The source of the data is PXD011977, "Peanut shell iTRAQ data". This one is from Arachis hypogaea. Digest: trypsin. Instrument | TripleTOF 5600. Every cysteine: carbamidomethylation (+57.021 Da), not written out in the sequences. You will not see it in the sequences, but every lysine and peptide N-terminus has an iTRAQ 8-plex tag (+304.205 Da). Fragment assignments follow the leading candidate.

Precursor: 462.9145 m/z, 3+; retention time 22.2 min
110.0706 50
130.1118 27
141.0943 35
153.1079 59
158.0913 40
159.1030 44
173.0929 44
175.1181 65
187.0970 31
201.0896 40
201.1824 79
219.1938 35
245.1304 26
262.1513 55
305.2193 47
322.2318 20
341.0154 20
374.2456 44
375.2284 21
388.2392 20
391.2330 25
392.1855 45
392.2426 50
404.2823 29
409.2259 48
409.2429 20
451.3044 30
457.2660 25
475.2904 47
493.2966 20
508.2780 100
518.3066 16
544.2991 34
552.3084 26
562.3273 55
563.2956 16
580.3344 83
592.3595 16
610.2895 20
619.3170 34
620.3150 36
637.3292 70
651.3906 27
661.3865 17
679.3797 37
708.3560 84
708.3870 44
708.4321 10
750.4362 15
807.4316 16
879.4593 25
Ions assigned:
y1 +R	175.1181
y2 +S	262.1513
y3 +F	409.2259
y4 +V	508.2780
y5 +E	637.3292
y6 +A	708.3560
y7 +V	807.4316
b1 +S	392.2426
b2 +T	493.2966
b3 +S	580.3344
b4 +V	679.3797
b5 +A	750.4362
b6 +E	879.4593
y1-NH3	158.0913
y3-NH3	392.1855
y5-H2O	619.3170
y5-NH3	620.3150
b2-H2O	475.2904
b4-H2O	661.3865
a4	651.3906
Candidate: STSVAEVFSR
Estimated confidence: near certain
Monoisotopic mass: 1385.7457 Da
Error: -17.3 ppm
Explained intensity: 48%
Bonds covered: 9 of 9
Protein match: Tubulin alpha chain (Ahy_A07g033303, A0A445BU13)
Position in protein: 381-390
Protein's organism: Arachis hypogaea
Measured neutral mass: 1385.722 Da
Order not shown by the fragments: none